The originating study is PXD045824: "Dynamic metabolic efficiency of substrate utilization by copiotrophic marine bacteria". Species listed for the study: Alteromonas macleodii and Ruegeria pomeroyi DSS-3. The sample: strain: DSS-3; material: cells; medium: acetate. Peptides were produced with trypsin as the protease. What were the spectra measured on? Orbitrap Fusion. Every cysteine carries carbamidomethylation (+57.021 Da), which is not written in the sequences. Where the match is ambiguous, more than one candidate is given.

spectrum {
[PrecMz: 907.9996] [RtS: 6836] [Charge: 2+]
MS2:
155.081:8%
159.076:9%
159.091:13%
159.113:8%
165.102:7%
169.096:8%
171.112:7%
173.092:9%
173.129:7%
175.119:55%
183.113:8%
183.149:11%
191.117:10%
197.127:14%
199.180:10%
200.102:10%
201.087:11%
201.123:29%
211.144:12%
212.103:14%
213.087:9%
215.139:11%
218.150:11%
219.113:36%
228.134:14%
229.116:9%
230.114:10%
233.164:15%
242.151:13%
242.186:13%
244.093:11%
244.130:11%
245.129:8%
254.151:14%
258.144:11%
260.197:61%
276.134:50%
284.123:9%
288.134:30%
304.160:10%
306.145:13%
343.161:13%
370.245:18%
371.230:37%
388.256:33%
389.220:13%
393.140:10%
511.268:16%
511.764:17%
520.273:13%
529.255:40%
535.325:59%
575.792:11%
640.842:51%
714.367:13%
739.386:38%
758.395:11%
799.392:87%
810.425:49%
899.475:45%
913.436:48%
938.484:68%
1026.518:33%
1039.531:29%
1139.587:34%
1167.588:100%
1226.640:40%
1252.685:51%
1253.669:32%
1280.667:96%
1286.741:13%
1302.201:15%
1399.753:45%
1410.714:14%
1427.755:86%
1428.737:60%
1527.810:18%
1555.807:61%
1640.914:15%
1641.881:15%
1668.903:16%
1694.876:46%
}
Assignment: (pyro)-QFNRPLAQTQLFQLK
Posterior probability: 99%
Precursor mass error: +0.4 ppm | Intensity explained: 58% | Backbone bonds with an ion: 10 of 14 | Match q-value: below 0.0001 | From protein: glutaryl-CoA dehydrogenase (ETF) (gcdH, Q5LS15) | Position in protein: 294-308 | Measured neutral mass: 1813.985 Da
Fragment annotation: 1167.588 [b(10)], 1280.667 [b(11)], 1427.755 [b(12)], 938.484 [b(8)], 260.197 [y(2)], 1555.807 [b(13)], 535.325 [y(4)], 640.842 [b(11)++], 1252.685 [a(11)], 276.134 [int(FQ)], 810.425 [b(7)], 1399.753 [a(12)], 899.475 [precursor-NH3++], 529.255 [b(4)], 739.386 [b(6)], 371.230 [y(3)-NH3], 388.256 [y(3)], 1039.531 [b(9)], 370.245 [y(3)-H2O], 1527.810 [a(13)], 511.764 [b(9)-NH3++], 511.268 [b(9)-H2O++], 1668.903 [b(14)], 1410.714 [b(12)-NH3], 212.103 [int(QT-H2O)], 520.273 [b(9)++], 1286.741 [y(11)], 389.220 [int(QLF)], 242.151 [int(QL)], 714.367 [b(12)++], 242.186 [y(2)-H2O], 211.144 [int(PL)], 575.792 [b(10)-NH3++], 183.149 [int(PL-CO)], 200.102 [int(AQ)], 230.114 [int(QT)]